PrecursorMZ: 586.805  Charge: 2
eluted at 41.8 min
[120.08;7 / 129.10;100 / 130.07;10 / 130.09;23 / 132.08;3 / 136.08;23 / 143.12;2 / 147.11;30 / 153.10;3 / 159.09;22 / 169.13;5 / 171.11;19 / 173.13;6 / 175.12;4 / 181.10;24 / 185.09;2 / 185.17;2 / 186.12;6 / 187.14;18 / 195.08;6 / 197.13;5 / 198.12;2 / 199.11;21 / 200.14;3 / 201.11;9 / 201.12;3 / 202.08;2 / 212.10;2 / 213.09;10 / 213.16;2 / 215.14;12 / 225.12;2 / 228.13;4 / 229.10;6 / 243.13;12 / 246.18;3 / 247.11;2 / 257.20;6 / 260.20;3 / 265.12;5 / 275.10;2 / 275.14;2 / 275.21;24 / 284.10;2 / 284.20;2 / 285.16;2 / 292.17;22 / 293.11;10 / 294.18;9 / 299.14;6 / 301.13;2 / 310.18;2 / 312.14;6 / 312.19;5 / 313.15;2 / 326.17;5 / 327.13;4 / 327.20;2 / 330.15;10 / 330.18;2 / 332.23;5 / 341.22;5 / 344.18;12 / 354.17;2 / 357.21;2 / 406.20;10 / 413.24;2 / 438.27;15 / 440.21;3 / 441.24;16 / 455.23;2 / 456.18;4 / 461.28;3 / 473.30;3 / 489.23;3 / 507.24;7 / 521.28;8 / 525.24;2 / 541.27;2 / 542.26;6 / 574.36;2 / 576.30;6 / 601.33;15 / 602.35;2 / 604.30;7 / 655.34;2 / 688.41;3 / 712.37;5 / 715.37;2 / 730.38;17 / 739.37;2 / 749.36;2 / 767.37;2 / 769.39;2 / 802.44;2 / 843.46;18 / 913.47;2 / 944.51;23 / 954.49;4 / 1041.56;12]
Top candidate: MPTIEYYKK
Conf.: near certain, 99%
Calculated mass: 1171.5947 Da; Matched intensity: 54%; Bond coverage: 8 of 8; Protein: Probable cytosol aminopeptidase (pepA, Q73QZ3); Organism: Treponema denticola; Precursor neutral mass: 1171.595 Da
What each peak is: [(147.11, "y1 +K"), (275.21, "y2 +K"), (438.27, "y3 +Y"), (601.33, "y4 +Y"), (730.38, "y5 +E"), (843.46, "y6 +I"), (944.51, "y7 +T"), (1041.56, "y8 +P"), (521.28, "y8++"), (229.10, "b2 +MP"), (330.15, "b3 +T"), (129.10, "y1-H2O"), (130.09, "y1-NH3"), (257.20, "y2-H2O"), (712.37, "y5-H2O"), (312.14, "b3-H2O"), (201.11, "a2"), (294.18, "PTI-H2O internal"), (312.19, "PTI internal"), (326.17, "TIE-H2O internal"), (344.18, "TIE internal"), (406.20, "IEY internal"), (441.24, "PTIE internal"), (455.23, "YYK internal"), (456.18, "EYY internal"), (507.24, "TIEY internal"), (604.30, "PTIEY internal"), (136.08, "imm. Y")]

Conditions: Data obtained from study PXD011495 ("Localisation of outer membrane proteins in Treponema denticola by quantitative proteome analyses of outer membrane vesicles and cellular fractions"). This sample is of Treponema denticola ATCC 35405 origin. Protease used: trypsin. Fragmentation was carried out by HCD, with Q Exactive as the instrument.